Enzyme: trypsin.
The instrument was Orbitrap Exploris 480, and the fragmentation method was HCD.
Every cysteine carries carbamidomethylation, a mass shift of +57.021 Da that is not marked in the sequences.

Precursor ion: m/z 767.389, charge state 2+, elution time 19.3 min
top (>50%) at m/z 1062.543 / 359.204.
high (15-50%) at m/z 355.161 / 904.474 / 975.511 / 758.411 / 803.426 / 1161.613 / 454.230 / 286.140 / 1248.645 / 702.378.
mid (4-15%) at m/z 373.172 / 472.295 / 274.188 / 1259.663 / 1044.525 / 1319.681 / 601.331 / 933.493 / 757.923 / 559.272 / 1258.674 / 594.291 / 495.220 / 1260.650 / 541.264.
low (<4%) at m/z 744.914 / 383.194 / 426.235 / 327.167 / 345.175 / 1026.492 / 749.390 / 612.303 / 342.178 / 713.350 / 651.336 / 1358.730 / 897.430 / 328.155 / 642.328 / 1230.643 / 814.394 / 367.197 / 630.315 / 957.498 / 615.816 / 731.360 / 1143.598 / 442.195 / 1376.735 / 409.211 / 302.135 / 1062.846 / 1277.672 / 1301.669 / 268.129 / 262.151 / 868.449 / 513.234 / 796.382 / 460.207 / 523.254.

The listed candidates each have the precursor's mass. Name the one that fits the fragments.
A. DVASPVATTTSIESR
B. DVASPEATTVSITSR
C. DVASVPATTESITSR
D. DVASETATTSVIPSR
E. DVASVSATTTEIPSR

Option E, DVASVSATTTEIPSR. Matched b and y ions stand at 7 for A, 6 for B, 7 for C, 8 for D and 16 for E.

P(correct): 99%
Peak labels:
- y2, 262.151
- y3, 359.204
- y5, 601.331
- y6, 702.378
- y7, 803.426
- y8, 904.474
- y9, 975.511
- y10, 1062.543
- y11, 1161.613
- y12, 1248.645
- y13, 1319.681
- b3, 286.140
- b4, 373.172
- b6, 559.272
- b7, 630.315
- b8, 731.360
- y3-17, 342.178
- y9-18, 957.498
- y10-18, 1044.525
- y11-18, 1143.598
- y12-18, 1230.643
- y12-18^2, 615.816
- y13-18, 1301.669
- y13-18^2, 651.336
- b3-18, 268.129
- b4-18, 355.161
- b5-18, 454.230
- b6-18, 541.264
- b7-18, 612.303
- b8-18, 713.350
- b9-18, 814.394
- a4, 345.175